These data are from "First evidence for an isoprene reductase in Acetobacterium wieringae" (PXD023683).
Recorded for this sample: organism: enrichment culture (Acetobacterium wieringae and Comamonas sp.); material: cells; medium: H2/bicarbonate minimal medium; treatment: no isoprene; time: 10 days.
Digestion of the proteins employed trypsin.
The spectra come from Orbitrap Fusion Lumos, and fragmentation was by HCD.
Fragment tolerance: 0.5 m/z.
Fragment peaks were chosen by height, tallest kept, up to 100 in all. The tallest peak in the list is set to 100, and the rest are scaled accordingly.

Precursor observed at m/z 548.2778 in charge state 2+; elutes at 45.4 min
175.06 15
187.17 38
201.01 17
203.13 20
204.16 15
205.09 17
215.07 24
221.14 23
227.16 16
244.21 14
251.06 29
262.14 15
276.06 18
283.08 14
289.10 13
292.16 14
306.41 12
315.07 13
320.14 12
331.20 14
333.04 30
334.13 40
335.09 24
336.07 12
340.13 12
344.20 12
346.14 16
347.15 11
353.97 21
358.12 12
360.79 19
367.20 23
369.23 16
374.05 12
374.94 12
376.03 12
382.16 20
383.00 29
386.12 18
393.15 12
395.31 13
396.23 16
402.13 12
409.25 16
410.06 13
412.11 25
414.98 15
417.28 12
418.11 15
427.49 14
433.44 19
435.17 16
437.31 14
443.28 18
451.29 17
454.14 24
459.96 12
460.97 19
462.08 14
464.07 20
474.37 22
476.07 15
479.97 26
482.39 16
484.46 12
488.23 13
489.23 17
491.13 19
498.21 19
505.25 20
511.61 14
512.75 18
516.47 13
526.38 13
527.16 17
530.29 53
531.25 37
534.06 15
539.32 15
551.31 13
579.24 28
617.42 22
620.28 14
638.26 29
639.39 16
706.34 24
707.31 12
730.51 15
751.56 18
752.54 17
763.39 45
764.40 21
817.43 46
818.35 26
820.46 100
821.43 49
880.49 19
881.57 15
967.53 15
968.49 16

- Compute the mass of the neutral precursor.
  Subtract 1.00728 from the m/z and multiply the result by 2: 1094.541 Da.

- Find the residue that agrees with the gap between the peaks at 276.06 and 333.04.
  Observed difference: 56.98. Matching residue: glycine (G). Residue mass: 57.02.

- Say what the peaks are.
  204.16 = y2 +GK | 367.20 = y3 +Y | 706.34 = y6 +PEL | 763.39 = y7 +G | 820.46 = y8 +G | 967.53 = y9 +F | 276.06 = b3 +GAF | 333.04 = b4 +G | 315.07 = b4-H2O | 539.32 = precursor-H2O^2+ | 707.31 = y6 iso1 | 764.40 = y7 iso1 | 821.43 = y8 iso1

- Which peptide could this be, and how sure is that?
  {"GAFGGPELYGK": "very strong"}

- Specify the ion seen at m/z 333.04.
  That's b4 at m/z 333.04, in other words the first 4 residues (GAFG), charge 1+.

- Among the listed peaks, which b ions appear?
  b3 and b4.